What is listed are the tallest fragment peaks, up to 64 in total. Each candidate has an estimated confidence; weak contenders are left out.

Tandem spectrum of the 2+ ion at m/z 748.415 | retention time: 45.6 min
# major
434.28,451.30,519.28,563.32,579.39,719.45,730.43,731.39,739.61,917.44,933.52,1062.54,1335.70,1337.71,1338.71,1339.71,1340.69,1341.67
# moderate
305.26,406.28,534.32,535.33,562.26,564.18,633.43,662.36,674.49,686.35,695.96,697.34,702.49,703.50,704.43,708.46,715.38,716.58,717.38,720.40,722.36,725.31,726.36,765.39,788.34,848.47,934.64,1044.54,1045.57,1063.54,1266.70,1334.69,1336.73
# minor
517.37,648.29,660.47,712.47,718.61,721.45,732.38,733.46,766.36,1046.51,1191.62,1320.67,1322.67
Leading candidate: [TMTpro]-EEPAGEQK[TMTpro] 99%
Bond coverage: 7 of 7 | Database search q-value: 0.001 | Neutral mass: 1494.815 Da
What each peak is: {"451.30": "y1", "579.39": "y2", "708.46": "y3", "765.39": "y4", "933.52": "y6", "1062.54": "y7", "434.28": "b1", "563.32": "b2", "660.47": "b3", "788.34": "b5", "917.44": "b6", "562.26": "y2-NH3", "1044.54": "y7-H2O", "406.28": "a1", "535.33": "a2", "1045.57": "b7 or y7-NH3", "739.61": "p-H2O 2+", "564.18": "b2 13C", "766.36": "y4 13C", "934.64": "y6 13C", "1063.54": "y7 13C"}

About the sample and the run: The sample was taken from Homo sapiens. Sample conditions: strain: HEK293; material: streptavidin pulldown of cell lysate; extract: biotinylated proteins (BASU proximity labelling, streptavidin enrichment); mixed conditions: ZIKV sfRNA-BoxB or control RNA motif, Zika virus or mock infection. The sample was digested using trypsin. Fragmentation: CID; instrument: Q Exactive HF. Expect fragment mass errors of up to 0.5 m/z.